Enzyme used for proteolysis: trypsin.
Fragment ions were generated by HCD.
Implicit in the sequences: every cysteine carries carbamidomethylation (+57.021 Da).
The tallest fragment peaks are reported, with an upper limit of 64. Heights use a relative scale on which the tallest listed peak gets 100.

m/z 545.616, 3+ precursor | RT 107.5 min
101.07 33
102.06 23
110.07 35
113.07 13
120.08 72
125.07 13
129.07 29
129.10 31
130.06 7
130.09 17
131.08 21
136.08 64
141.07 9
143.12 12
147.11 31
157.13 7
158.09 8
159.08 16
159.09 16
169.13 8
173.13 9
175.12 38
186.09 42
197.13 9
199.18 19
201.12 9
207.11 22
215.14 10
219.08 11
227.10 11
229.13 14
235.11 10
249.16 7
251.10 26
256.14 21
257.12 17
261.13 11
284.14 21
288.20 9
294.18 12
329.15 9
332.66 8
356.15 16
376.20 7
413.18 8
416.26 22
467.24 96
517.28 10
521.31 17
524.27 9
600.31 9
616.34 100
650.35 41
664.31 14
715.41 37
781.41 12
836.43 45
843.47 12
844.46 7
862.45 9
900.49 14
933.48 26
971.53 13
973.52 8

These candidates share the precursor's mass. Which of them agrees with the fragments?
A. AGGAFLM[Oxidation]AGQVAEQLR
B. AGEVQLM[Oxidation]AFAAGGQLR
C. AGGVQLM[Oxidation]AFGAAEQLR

Best fit: A
Looking at matched b and y ions, we get 12 for A, 4 for B and 6 for C.

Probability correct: 99%
Fragment ions:
m/z 175.12: y1
m/z 288.20: y2
m/z 416.26: y3
m/z 616.34: y5
m/z 715.41: y6
m/z 843.47: y7
m/z 900.49: y8
m/z 971.53: y9
m/z 129.07: b2
m/z 186.09: b3
m/z 257.12: b4
m/z 664.31: b7
m/z 600.31: b7-CH4SO
m/z 101.07: a2
m/z 158.09: a3
m/z 229.13: a4
m/z 102.06: imm E
m/z 120.08: imm F